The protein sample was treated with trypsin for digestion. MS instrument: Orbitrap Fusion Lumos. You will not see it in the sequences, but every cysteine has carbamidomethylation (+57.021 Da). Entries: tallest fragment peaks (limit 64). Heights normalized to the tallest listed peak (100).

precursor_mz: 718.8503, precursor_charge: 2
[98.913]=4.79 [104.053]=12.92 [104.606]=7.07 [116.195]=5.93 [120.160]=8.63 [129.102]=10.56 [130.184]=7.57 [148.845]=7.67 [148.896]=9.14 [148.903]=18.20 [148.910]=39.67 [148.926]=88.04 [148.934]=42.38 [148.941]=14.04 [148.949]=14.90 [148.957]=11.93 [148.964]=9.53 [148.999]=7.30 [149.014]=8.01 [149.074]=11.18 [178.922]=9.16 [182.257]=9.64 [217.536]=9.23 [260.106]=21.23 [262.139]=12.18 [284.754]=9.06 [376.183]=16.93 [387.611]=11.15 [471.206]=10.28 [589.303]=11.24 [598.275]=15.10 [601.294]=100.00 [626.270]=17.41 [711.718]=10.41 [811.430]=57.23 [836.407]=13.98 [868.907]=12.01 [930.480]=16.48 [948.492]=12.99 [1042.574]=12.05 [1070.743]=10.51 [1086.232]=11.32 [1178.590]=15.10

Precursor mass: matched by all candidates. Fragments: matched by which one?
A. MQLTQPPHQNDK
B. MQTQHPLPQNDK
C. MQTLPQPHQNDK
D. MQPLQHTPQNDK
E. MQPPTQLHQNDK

The answer is B. Matched b and y fragment ions: 4 for A, 9 for B, 4 for C, 6 for D and 4 for E.

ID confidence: very strong
Peak identities:
| m/z | ion |
|---|---|
| 104.05 | immonium M |
| 129.10 | y1-H2O |
| 260.11 | b2 |
| 262.14 | y2 |
| 376.18 | y3 |
| 471.21 | b4-H2O |
| 589.30 | y10++ |
| 598.28 | a5 |
| 601.29 | y5 |
| 626.27 | b5 |
| 811.43 | y7 |
| 836.41 | b7 |
| 930.48 | y8-H2O |
| 948.49 | y8 |